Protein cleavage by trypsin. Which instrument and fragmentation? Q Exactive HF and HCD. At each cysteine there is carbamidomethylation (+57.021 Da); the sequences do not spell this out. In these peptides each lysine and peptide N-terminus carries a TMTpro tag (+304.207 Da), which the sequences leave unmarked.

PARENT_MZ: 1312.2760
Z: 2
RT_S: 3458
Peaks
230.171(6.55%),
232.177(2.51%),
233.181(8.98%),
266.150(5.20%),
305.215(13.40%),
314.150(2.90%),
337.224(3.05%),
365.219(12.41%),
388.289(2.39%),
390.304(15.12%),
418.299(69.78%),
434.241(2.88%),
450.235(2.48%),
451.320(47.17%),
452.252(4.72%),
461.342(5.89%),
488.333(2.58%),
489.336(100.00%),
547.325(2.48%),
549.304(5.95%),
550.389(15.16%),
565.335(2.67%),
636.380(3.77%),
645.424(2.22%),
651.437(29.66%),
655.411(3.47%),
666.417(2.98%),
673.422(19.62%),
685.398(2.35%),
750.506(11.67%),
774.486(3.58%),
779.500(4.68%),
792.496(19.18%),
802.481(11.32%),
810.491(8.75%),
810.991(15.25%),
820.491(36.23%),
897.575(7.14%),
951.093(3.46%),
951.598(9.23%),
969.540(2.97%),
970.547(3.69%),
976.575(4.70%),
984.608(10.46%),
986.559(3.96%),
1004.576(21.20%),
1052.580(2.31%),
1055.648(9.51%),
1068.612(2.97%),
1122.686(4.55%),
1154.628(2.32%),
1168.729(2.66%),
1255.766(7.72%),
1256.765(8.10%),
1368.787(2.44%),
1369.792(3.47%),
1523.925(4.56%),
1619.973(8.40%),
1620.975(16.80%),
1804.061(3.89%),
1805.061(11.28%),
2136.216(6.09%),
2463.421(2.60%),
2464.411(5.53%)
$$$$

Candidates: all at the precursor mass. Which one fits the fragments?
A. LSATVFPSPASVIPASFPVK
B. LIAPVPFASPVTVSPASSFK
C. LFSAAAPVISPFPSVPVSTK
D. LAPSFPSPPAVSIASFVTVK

Answer: D, LAPSFPSPPAVSIASFVTVK. How many b and y ions does each candidate match? 4 for A, 2 for B, 3 for C and 18 for D.

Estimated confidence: firm, 99%
Fragment matches: {"b2": 489.34, "b1": 418.30, "y1": 451.32, "b5": 820.49, "y3": 651.44, "b7": 1004.58, "b4": 673.42, "a5": 792.50, "y13++ 13C": 810.99, "y2": 550.39, "a1": 390.30, "cleaved tag": 305.22, "internal PPAV": 365.22, "y4": 750.51, "b5-H2O": 802.48, "y6": 984.61, "y7": 1055.65, "y13++": 810.49, "y13": 1619.97, "y9 13C": 1256.77, "y9": 1255.77, "y5": 897.58, "internal PSPPAV": 549.30, "a2": 461.34, "internal PPA": 266.15, "internal PPAVS": 452.25, "a7": 976.58, "b7-H2O": 986.56, "y15": 1804.06, "b4-H2O": 655.41, "b11 13C": 1369.79, "internal PPAVSI": 565.34, "y8": 1168.73, "internal PSPPA": 450.24, "b11": 1368.79, "a4": 645.42}